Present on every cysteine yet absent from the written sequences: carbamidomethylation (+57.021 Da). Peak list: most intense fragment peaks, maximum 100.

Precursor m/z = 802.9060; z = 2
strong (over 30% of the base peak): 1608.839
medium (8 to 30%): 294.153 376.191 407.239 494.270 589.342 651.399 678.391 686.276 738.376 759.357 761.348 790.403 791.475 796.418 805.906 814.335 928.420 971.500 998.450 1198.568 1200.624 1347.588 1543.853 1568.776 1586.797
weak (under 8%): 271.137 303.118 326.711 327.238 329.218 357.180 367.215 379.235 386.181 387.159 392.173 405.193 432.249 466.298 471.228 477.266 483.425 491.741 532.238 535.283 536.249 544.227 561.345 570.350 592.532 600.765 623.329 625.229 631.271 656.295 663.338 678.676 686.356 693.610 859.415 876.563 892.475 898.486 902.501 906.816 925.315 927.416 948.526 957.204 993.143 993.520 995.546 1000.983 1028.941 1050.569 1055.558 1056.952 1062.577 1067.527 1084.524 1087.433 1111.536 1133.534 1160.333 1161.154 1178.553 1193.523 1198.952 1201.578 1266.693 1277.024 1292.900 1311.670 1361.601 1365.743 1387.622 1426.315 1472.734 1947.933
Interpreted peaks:
b3: 294.153
y3: 392.173
b4: 407.239
b5: 494.270
int LQMY: 536.249
b6-18: 589.342
b7: 678.391
y5: 686.276
b8: 791.475
y6: 814.335
b9-17: 902.501
y7: 927.416
y8: 998.450
b10: 1050.569
y9: 1111.536
y10: 1198.568
First choice: GHVLSLALQMYGCR, confident, 99%
Molecular formula: C69H113N21O19S2
Mass error: +0.7 ppm
Share of listed intensity explained: 28%
Bond coverage: 9 of 13
Source protein: Pumilio homolog 1 (Pum1, Q80U78)
Observed mass: 1603.797 Da

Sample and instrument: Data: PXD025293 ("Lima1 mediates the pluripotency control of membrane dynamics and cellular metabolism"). organism=Mus musculus. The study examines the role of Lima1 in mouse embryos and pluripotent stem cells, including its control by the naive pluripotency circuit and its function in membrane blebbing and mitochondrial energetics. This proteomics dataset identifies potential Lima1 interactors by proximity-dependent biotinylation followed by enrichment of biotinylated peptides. Proteins were subjected to digestion with trypsin. Tandem mass spectra were obtained on timsTOF Pro. These are deconvoluted peaks, so an ion of higher charge, the precursor included, can appear at its 1+ m/z.